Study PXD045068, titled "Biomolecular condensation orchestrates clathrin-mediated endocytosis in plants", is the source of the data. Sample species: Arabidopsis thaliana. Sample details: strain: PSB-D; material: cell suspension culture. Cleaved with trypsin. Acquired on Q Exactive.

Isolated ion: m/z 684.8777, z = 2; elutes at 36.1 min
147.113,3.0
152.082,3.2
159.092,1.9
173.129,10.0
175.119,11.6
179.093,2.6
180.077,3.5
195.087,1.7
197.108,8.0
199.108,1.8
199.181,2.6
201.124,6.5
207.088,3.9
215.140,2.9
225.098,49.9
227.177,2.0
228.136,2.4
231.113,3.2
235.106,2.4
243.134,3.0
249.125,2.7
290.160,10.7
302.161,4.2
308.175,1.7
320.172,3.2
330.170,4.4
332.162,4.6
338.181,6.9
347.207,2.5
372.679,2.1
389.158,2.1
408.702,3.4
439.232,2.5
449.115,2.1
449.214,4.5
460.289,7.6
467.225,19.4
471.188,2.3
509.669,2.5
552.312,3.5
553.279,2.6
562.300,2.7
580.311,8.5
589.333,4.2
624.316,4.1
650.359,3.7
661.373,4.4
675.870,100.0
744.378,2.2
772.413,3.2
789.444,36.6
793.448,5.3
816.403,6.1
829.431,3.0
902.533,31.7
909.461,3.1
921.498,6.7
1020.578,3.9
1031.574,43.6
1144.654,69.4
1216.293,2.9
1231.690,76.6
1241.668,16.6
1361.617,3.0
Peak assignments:
173.13  int SL-CO
175.12  y1
199.18  int IL-CO
201.12  int SL
207.09  b2-H2O
215.14  int LE-CO
225.10  b2
227.18  int IL
243.13  int LE
320.17  b3-H2O
330.17  y6-NH3++
338.18  b3
347.21  y3
439.23  a4
449.21  b4-H2O
460.29  y4
467.23  b4
552.31  a5
562.30  b5-H2O
580.31  b5
589.33  y5
675.87  p-H2O++
772.41  y7-NH3
789.44  y7
902.53  y8
909.46  b8
1031.57  y9
1144.65  y10
1231.69  y11
What it could be:
#1 HSLEILSELATR: 0.99
Modifications: none
Error: -0.0 ppm
Bonds covered: 9 of 11
Precursor neutral mass: 1367.741 Da
Order taken from the database: L6-S7, A10-T11